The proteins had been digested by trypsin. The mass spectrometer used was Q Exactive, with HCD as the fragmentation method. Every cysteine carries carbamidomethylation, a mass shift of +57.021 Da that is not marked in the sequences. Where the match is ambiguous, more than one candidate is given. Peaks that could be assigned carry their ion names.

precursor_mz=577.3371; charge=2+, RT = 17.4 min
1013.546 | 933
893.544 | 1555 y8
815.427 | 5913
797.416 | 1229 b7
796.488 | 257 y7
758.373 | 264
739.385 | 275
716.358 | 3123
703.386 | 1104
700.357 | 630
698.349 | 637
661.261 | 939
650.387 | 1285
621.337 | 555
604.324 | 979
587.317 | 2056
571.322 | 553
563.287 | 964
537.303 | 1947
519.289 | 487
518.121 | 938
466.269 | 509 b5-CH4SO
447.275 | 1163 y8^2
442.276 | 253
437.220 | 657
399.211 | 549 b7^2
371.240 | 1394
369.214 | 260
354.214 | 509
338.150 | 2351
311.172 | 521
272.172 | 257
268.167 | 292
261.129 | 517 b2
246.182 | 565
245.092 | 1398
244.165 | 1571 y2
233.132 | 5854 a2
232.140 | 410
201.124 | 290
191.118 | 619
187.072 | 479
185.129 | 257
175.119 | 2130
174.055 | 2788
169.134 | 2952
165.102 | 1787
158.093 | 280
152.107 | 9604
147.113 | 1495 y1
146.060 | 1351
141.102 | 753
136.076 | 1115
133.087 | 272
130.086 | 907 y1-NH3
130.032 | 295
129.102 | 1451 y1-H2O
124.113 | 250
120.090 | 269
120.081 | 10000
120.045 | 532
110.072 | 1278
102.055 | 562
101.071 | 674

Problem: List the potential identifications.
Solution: M[+15.9949]LPATK[+68.0262]AIPK [95%]

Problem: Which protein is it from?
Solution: UTP--glucose-1-phosphate uridylyltransferase (galU, P0AEP5), residues 22 to 31; number of other genes with the same peptide: 1.

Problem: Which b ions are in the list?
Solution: b2 and b7.

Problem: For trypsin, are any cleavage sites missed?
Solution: No site was missed.